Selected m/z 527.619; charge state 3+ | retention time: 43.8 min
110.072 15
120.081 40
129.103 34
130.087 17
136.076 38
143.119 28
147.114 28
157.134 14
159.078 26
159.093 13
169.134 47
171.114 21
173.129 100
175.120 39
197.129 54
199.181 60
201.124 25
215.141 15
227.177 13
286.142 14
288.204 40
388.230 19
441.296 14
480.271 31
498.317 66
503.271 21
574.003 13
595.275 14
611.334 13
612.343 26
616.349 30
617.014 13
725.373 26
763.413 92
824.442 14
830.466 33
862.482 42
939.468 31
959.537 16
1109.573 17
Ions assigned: 175.120 is y1 +R | 288.204 is y2 +I | 611.334 is y5 +AHD | 725.373 is y6 +N | 824.442 is y7 +V | 939.468 is y8 +D | 1109.573 is y10 +GI | 201.124 is b2 +SL | 173.129 is a2 | 286.142 is internal GID | 110.072 is H immonium
Potential peptides:
- SLSALGIDVNAHDIR [firm]
Molecular formula: C67H113N21O23 | Share of listed intensity explained: 28% | Order not fixed by the main ion series: S1-L2, S3-L5, G6-I7, A11-D13

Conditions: The protease used was trypsin. The experiment used HCD for fragmentation.